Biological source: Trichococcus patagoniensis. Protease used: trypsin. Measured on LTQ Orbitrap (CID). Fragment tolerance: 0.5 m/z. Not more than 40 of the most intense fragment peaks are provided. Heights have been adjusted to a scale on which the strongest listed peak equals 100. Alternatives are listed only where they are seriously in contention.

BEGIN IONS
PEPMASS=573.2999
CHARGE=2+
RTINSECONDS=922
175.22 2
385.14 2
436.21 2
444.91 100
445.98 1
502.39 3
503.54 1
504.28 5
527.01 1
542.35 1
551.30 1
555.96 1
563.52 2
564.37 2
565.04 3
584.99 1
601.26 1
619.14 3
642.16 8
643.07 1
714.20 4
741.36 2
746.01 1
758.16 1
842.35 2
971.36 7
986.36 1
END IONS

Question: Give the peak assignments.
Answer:
y1: 175.22
y4: 504.28
y5: 619.14
y7^2+: 444.91
y8^2+: 502.39
b6: 642.16
b8: 842.35
b9: 971.36
prec-H2O^2+: 564.37
prec-NH3^2+: 565.04
b6 iso1: 643.07

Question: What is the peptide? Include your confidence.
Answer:
  AADIRDVTER (high)